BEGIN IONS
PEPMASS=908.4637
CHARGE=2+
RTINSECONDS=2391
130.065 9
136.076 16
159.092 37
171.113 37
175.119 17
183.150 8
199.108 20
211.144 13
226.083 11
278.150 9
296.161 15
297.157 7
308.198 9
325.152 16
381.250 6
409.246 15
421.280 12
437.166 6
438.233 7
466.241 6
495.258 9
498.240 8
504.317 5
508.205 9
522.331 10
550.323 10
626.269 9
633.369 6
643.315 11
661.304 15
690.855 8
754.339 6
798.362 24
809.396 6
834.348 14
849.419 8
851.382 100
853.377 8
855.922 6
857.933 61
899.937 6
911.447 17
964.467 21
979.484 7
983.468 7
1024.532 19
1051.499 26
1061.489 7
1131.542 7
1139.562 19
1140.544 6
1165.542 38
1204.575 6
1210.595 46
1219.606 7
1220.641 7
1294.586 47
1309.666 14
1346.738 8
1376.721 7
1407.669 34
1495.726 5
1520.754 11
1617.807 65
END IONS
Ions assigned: y6 851.382 | y13 1617.807 | y14^2+ 857.933 | y10 1294.586 | y9 1165.542 | a2 171.113 | y11 1407.669 | y8 1051.499 | y7 964.467 | b2 199.108 | y1 175.119 | immonium Y 136.076 | b3 296.161 | b4 409.246 | int. PL 211.144 | int. PPLL 421.280 | y12 1520.754 | int. PPLLE 550.323 | b5 522.331 | b3-H2O 278.150 | int. PPL 308.198 | y4 626.269 | y14-NH3^2+ 849.419 | int. PL-CO 183.150 | y3 466.241 | a4 381.250 | prec-NH3^2+ 899.937 | b13-H2O 1495.726 | b5-H2O 504.317
Putative IDs: {"TPPLLENSLPQC(+57.02)YQR": "90%"}
Mods: carbamidomethylation on C12; Calculated mass: 1814.8985 Da; Explained intensity: 61%; Source protein: Zinc transporter 7 (SLC30A7, Q8NEW0); Order taken from the database: P10-Q11, Y13-Q14

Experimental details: Sample species: Homo sapiens. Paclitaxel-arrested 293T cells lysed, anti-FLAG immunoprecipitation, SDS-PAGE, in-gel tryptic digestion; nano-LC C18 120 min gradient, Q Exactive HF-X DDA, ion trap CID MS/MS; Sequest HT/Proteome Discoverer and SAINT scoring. Recorded for this sample: strain: HEK293T; material: cells; treatment: paclitaxel (mitotic arrest); time: mitosis; medium: DMEM with 10% fetal bovine serum; extract: anti-FLAG immunoprecipitation, in-gel digest. For digestion, trypsin was used. Fragment ions were generated by HCD.